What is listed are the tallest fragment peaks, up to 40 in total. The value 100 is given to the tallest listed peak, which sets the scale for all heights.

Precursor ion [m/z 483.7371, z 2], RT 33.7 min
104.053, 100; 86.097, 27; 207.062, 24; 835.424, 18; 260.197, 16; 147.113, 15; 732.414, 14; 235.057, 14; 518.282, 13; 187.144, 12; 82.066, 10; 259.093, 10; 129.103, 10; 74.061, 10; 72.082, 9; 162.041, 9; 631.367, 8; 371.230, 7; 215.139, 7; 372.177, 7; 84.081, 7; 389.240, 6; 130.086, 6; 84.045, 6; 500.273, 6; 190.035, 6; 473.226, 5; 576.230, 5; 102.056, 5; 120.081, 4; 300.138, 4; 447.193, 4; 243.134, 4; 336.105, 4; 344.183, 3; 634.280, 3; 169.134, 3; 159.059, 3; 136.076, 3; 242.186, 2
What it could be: {"MCTIEELK": "99%"}
Calculated mass: 965.4562 Da | Precursor error: +3.6 ppm | Matched intensity: 87% | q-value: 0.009 | Observed mass: 965.460 Da
Labelled peaks: [(74.061, "immonium T"), (84.045, "immonium E-H2O"), (84.081, "immonium K-NH3"), (86.097, "immonium L/I"), (102.056, "immonium E"), (104.053, "immonium M"), (129.103, "y1-H2O"), (130.086, "y1-NH3"), (147.113, "y1"), (187.144, "int. TI-CO"), (207.062, "a2"), (215.139, "int. TI"), (235.057, "b2"), (242.186, "y2-H2O"), (243.134, "int. IE"), (259.093, "int. EE"), (260.197, "y2"), (336.105, "b3"), (344.183, "int. TIE"), (371.230, "y3-H2O"), (372.177, "int. IEE"), (389.240, "y3"), (447.193, "int. CTIE"), (473.226, "int. TIEE"), (500.273, "y4-H2O"), (518.282, "y4"), (631.367, "y5"), (732.414, "y6"), (835.424, "y7")]

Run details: The runs appear to be proteomic (1 µg total) injections of what may be sand samples, possibly extracted with acetic acid. They fall into two groups (e1 and e2) with three runs each. Protease: trypsin. The peptide ions were fragmented by HCD.